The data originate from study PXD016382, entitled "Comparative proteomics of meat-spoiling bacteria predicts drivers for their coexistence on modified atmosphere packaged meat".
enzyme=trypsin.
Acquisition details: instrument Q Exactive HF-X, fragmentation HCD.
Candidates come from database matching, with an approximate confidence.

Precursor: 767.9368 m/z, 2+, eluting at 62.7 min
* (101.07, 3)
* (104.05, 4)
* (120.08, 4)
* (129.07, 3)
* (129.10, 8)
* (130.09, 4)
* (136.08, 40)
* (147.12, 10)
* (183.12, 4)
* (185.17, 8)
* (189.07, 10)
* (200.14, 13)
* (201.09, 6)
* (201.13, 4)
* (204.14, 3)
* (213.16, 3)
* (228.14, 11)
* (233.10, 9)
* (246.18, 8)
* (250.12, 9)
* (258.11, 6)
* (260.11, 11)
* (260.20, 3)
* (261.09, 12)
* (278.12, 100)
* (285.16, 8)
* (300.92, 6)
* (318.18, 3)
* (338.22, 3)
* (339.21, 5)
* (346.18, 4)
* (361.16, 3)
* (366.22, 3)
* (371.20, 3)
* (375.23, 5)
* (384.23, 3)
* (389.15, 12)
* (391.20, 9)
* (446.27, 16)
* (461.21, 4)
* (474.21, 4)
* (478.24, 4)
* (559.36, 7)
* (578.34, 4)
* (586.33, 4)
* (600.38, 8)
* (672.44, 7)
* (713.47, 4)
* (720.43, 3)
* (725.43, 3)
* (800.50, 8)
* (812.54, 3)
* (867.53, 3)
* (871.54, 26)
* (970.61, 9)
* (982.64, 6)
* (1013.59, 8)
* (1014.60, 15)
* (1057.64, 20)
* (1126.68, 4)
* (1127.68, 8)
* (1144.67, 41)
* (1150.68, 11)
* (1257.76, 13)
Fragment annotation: 147.12 (y1 +K), 246.18 (y2 +V), 375.23 (y3 +E), 446.27 (y4 +A), 559.36 (y5 +I), 672.44 (y6 +L), 800.50 (y7 +Q), 871.54 (y8 +A), 970.61 (y9 +V), 1057.64 (y10 +S), 1144.67 (y11 +S), 1257.76 (y12 +I), 278.12 (b2 +YN), 391.20 (b3 +I), 478.24 (b4 +S), 129.10 (y1-H2O), 130.09 (y1-NH3), 260.11 (b2-H2O), 261.09 (b2-NH3), 461.21 (b4-NH3), 250.12 (a2), 183.12 (internal-IS-H2O), 200.14 (internal-NI-CO), 201.09 (internal-AE), 201.13 (internal-IS), 228.14 (internal-NI), 101.07 (imm. Q), 136.08 (imm. Y)
Possible identities:
1. YNISSVAQLIAEVK - 99%
Modifications: none | Formula: C69H115N17O22 | Precursor mass error: +12.2 ppm | Share of listed intensity explained: 68% | Source protein: Dihydroorotate dehydrogenase (pyrD, A0A1D2LED0)